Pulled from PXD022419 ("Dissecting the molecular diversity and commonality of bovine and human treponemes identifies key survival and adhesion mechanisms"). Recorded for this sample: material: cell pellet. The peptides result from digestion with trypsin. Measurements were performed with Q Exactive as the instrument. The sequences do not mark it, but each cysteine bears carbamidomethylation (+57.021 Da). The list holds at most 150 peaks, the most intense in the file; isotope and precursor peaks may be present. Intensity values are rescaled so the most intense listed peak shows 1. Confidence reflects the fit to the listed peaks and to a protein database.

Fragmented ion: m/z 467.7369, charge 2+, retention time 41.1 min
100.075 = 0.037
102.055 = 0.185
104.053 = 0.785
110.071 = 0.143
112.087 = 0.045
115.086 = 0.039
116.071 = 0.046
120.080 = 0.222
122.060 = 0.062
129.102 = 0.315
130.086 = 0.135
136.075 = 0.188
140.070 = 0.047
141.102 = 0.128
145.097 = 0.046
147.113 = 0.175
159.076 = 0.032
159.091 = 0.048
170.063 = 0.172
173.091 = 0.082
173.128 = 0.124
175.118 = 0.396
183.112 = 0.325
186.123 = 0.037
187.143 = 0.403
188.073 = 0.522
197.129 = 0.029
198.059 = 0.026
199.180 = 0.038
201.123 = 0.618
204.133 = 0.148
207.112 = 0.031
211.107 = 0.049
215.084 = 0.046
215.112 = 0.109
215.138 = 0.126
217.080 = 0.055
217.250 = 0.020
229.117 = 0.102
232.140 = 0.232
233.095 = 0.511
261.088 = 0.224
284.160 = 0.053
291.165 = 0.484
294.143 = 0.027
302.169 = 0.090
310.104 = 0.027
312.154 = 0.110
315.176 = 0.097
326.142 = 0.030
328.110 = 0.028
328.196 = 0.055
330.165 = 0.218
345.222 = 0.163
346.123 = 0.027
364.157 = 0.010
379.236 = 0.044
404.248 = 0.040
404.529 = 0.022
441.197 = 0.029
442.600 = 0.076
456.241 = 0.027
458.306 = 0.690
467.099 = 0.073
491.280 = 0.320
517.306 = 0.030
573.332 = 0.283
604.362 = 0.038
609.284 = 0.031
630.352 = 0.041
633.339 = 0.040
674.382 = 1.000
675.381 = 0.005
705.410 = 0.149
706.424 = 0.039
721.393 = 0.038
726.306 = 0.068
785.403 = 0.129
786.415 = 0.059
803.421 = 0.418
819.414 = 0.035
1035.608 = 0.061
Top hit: METDLIGR
Match probability: 99%
Molecular formula: C38H67N11O14S
Calculated mass: 933.4590 Da
Share of listed intensity explained: 42%
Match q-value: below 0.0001
Source protein: diguanylate cyclase (HMPREF9195_00133, A0AA87THM2)
Residues: 888-895
Precursor neutral mass: 933.459 Da
Order not fixed by the main ion series: none
Ions assigned:
102.055,imm. E
104.053,imm. M
112.087,imm. R-NH3
175.118,y(1)
215.112,y(2)-NH3
217.080,int TD
232.140,y(2)
233.095,a(2)
261.088,b(2)
328.110,int ETD-H2O
328.196,y(3)-NH3
345.222,y(3)
346.123,int ETD
458.306,y(4)
573.332,y(5)
674.382,y(6)
675.381,y(6) isotope
803.421,y(7)
Apparently also in the isolation window: EVTLSISGK (2+), giving y(1) 147.113, y(2) 204.133, b(2) 229.117, y(3) 291.165, b(3) 330.165, y(4) 404.248, y(5) 491.280, y(6) 604.362, y(7) 705.410